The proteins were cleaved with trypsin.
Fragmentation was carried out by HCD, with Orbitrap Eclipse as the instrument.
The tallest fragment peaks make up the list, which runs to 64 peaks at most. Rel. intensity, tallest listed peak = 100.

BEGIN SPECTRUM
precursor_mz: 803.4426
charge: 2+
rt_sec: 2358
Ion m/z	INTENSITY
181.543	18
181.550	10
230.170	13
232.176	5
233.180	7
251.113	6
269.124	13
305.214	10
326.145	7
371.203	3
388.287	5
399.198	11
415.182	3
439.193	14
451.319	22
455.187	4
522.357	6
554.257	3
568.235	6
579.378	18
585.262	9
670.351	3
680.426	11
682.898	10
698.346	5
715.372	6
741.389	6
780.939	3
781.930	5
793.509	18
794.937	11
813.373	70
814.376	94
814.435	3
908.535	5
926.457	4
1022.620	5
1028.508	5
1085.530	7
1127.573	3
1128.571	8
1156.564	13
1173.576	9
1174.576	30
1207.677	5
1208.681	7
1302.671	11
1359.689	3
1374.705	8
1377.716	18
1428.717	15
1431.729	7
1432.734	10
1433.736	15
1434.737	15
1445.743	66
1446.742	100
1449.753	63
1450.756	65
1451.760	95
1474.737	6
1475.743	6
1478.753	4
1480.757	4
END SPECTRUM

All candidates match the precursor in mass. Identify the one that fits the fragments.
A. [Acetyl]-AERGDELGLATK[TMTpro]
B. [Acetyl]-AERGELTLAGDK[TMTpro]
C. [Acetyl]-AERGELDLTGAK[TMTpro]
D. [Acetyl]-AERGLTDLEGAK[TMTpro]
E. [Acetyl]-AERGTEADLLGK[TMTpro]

[Acetyl]-AERGELDLTGAK[TMTpro], option C. Matched ions (b and y): 5 for A, 6 for B, 12 for C, 6 for D and 3 for E.

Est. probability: 0.99
Ion assignments: 813.37 b7 | 451.32 y1 | 579.38 y3 | 793.51 y5 | 439.19 b4-NH3 | 680.43 y4 | 399.20 b3 | 305.21 intact tag | 585.26 b5 | 1208.68 y9 13C | 522.36 y2 | 568.24 b5-NH3 | 698.35 b6 | 908.54 y6 | 1207.68 y9 | 926.46 b8 | 371.20 a3 | 415.18 int(GELD) | 670.35 a6